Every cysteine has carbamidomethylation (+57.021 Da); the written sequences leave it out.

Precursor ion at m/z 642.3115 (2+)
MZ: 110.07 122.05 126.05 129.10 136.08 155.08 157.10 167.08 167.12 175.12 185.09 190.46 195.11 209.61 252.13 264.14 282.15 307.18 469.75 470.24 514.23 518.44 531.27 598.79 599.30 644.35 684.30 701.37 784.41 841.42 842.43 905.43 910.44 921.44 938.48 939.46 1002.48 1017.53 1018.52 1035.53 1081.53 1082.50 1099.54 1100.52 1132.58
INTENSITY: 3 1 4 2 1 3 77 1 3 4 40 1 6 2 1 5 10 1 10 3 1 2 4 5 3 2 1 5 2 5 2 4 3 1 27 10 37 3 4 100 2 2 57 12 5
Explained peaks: 175.12: y1 +R, 531.27: y4 +NQN, 644.35: y5 +L, 701.37: y6 +G, 905.43: y8 +GM(+15.99), 1002.48: y9 +P, 1099.54: y10 +P, 185.09: b2 +SP, 282.15: b3 +P, 784.41: y7-CH4SO, 938.48: y9-CH4SO, 1035.53: y10-CH4SO, 1082.50: y10-NH3, 1132.58: y11-CH4SO, 167.08: b2-H2O, 264.14: b3-H2O, 157.10: a2, 155.08: internal PG, 167.12: internal PP-CO, 195.11: internal PP, 252.13: internal PPG
Call: SPPPGM(+15.99)GLNQNR, 99%
Modifications: oxidation on M6; Formula: C52H86N18O18S; Precursor mass error: -0.3 ppm; Measured neutral mass: 1282.608 Da; Residues whose order the peaks leave open: S1-P2, G5-M6, N9-N11

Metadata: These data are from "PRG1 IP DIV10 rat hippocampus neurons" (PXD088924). Sample species: Rattus norvegicus. The sample: material: primary hippocampal neurons, immunoprecipitate; time: 10 days in vitro. The protease here was trypsin. Run on Q Exactive HF-X. Multiply charged fragments may be listed at their singly charged m/z, since the data were charge-deconvoluted.